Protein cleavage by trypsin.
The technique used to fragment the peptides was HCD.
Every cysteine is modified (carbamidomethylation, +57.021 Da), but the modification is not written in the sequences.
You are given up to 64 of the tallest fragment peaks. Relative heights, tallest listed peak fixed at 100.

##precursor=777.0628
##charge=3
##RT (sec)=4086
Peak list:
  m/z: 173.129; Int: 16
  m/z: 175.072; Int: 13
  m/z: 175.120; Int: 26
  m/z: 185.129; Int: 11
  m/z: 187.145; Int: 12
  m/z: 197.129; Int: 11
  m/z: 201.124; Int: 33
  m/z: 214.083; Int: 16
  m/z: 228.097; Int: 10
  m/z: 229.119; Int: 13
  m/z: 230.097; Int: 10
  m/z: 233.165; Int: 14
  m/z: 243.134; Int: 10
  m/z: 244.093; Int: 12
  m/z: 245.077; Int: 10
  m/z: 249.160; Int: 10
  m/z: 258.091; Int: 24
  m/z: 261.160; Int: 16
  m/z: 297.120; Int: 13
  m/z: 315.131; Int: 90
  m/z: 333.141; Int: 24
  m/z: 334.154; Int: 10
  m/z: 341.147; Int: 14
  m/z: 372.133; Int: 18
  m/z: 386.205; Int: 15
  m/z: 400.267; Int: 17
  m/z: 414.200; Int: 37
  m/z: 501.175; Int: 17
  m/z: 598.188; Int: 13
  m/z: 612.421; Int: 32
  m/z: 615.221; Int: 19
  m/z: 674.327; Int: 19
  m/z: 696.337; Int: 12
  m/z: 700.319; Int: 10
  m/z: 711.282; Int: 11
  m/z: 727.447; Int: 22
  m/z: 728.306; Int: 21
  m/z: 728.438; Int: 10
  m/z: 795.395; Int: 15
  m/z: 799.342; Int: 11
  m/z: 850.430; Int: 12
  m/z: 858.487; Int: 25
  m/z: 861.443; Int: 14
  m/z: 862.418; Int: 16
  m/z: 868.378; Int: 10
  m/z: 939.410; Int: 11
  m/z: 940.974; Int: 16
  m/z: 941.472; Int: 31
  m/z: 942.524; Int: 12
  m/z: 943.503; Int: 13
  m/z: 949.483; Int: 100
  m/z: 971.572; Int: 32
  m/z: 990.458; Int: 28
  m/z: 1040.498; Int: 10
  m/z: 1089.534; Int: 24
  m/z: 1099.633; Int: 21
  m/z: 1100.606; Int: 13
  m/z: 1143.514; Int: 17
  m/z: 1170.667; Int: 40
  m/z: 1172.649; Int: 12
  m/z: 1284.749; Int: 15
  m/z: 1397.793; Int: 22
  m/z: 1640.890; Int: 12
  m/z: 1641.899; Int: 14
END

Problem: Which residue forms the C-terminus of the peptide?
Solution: Lysine, K.

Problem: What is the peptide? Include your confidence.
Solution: {"SSGTVPCNENLAQLMDLVRPK": "very strong"}

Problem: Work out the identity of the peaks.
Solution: 400.267 y(3) | 612.421 y(5) | 727.447 y(6) | 858.487 y(7) | 971.572 y(8) | 1099.633 y(9) | 1170.667 y(10) | 1397.793 y(12) | 1640.890 y(14) | 949.483 y(16)(2+) | 175.072 b(2) | 333.141 b(4) | 940.974 y(16)-NH3(2+) | 214.083 b(3)-H2O | 315.131 b(4)-H2O | 414.200 b(5)-H2O | 173.129 TV-CO internal | 185.129 LA internal | 197.129 VP internal | 201.124 TV internal | 229.119 DL internal | 230.097 PC-CO internal | 244.093 NE internal | 258.091 PC internal | 372.133 PCN internal | 501.175 PCNE internal | 615.221 PCNEN internal | 728.306 PCNENL internal | 941.472 y(16)-NH3(2+) 13C | 1641.899 y(14) 13C

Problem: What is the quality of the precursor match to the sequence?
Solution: Calc. m/z 777.0595, error +4.3 ppm.

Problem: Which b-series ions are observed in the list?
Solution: b2 and b4.

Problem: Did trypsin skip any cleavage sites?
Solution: No.

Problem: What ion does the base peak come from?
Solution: The annotation at m/z 949.483 is y(16)(2+), which stands for the last 16 residues (PCNENLAQLMDLVRPK), charge 2+.